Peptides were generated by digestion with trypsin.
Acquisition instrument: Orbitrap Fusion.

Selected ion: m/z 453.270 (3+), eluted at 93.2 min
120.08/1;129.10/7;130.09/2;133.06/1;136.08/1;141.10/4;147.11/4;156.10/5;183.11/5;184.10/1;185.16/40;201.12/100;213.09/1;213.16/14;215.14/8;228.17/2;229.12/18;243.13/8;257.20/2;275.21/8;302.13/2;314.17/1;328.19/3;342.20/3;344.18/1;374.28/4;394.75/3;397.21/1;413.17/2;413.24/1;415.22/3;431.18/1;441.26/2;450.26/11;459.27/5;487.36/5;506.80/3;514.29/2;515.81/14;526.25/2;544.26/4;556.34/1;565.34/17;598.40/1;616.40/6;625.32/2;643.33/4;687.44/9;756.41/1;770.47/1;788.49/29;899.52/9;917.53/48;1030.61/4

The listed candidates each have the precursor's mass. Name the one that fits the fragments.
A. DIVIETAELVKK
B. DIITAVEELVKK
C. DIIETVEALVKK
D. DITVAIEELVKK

Option A.

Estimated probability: 0.99
Fragment annotation: 129.10 = y1-H2O, 130.09 = y1-NH3, 147.11 = y1, 185.16 = IV-CO internal, 201.12 = a2, 213.16 = IV internal, 215.14 = IE-CO internal, 228.17 = VK internal, 229.12 = b2, 243.13 = IE internal, 257.20 = y2-H2O, 275.21 = y2, 302.13 = ETA internal, 314.17 = AEL internal, 328.19 = b3, 342.20 = VIE internal, 344.18 = IET internal, 374.28 = y3, 394.75 = y7^2+, 413.24 = AELV internal, 415.22 = IETA internal, 431.18 = ETAE internal, 450.26 = y8-H2O^2+, 459.27 = y8^2+, 487.36 = y4, 506.80 = y9-H2O^2+, 515.81 = y9^2+, 556.34 = y10-H2O^2+, 565.34 = y10^2+, 598.40 = y5-H2O, 616.40 = y5, 687.44 = y6, 770.47 = y7-H2O, 788.49 = y7, 899.52 = y8-H2O, 917.53 = y8, 1030.61 = y9